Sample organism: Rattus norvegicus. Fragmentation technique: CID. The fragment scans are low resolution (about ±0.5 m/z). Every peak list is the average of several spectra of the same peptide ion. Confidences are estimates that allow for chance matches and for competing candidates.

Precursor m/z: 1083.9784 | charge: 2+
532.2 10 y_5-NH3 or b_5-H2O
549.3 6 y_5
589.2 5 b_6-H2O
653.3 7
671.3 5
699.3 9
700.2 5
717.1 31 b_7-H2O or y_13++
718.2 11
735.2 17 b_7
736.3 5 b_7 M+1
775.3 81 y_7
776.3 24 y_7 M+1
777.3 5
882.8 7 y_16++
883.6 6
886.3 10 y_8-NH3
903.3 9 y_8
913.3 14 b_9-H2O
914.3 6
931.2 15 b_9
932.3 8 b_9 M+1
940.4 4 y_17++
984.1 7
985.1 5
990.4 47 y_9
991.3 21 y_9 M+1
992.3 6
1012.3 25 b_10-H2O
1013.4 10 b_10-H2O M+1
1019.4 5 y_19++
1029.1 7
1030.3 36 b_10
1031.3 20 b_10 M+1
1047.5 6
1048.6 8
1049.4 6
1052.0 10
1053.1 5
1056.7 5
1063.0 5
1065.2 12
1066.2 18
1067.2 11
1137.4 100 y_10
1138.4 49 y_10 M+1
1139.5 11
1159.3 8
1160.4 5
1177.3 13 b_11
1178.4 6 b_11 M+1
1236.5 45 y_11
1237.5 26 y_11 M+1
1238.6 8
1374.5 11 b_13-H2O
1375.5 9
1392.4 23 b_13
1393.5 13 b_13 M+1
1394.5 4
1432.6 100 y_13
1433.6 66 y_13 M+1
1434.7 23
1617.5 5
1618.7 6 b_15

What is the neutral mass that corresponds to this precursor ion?
2165.942 Da, from (m/z − 1.00728) × 2.

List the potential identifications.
{"EASDM(+15.99)GQPVVFSQPESDEAK": "confident, 99%"}